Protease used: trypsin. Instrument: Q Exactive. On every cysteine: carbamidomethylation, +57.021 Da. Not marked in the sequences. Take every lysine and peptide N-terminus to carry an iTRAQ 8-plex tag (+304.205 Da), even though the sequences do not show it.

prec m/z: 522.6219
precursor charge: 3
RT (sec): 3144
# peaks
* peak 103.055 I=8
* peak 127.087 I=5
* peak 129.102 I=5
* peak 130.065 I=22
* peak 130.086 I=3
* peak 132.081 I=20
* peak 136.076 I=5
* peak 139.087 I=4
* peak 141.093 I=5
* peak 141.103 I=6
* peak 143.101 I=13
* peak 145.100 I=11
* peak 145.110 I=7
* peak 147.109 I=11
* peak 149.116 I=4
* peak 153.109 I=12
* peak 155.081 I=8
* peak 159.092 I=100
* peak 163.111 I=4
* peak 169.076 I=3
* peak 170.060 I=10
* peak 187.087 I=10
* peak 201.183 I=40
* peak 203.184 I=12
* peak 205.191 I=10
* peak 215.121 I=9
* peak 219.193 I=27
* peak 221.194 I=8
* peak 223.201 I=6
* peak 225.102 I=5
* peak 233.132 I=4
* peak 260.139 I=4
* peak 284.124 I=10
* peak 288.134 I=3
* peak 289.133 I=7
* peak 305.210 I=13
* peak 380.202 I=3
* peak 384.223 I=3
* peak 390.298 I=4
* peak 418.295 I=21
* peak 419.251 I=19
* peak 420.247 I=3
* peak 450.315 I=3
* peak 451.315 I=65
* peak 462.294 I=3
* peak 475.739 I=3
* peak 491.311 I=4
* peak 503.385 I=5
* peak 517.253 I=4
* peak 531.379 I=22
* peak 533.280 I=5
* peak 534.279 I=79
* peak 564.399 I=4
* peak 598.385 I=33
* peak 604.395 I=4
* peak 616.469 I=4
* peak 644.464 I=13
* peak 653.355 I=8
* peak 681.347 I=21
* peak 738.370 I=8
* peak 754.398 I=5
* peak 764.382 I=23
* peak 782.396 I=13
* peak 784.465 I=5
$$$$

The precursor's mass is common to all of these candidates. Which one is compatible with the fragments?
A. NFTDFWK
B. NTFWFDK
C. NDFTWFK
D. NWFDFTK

Answer: C
Matched b and y ions: 4 for A, 2 for B, 7 for C and 2 for D.

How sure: firm, 99%
Fragment matches: 159.09 imm(W); 260.14 int TW-CO; 288.13 int TW; 305.21 cleaved tag; 384.22 y3-NH3++; 419.25 b1; 451.32 y1; 517.25 b2-NH3; 534.28 b2; 598.39 y2; 653.36 a3; 681.35 b3; 754.40 a4; 764.38 b4-H2O; 782.40 b4; 784.47 y3